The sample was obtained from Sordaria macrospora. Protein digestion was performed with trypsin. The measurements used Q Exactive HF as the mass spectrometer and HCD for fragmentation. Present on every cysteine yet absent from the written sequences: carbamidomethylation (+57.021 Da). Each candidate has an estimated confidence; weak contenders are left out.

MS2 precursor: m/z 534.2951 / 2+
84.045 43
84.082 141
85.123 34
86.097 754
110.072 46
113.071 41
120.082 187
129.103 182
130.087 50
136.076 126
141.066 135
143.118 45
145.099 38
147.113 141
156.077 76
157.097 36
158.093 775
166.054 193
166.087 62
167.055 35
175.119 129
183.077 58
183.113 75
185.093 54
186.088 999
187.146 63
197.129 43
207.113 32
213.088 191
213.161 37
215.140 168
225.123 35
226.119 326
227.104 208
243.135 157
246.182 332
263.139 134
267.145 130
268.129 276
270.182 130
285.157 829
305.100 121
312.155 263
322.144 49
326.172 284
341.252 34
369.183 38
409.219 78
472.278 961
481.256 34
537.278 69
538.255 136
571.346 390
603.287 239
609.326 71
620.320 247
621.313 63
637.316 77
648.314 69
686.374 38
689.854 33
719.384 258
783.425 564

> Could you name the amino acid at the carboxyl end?
The residue is lysine (K).

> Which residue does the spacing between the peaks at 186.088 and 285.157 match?
Measured gap 99.069 versus residue mass 99.068: a match to valine (V).

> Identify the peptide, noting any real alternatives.
NAVPDVPEVK (prob. 0.99)

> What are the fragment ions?
imm. E-H2O (84.045); imm. K-NH3 (84.082); y1-H2O (129.103); y1-NH3 (130.087); y1 (147.113); a2 (158.093); int. PD-CO (185.093); b2 (186.088); int. VP (197.129); int. PD (213.088); int. PE (227.104); y2 (246.182); b3-H2O (267.145); b3-NH3 (268.129); b3 (285.157); int. VPD (312.155); int. VPE (326.172); y4 (472.278); int. PDVPE (538.255); y5 (571.346); int. PDVPEV (637.316); y6 (686.374); y7 (783.425)

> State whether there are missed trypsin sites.
Zero missed sites.

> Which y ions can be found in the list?
y1, y2, y4, y5, y6 and y7.

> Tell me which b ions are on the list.
b2 and b3.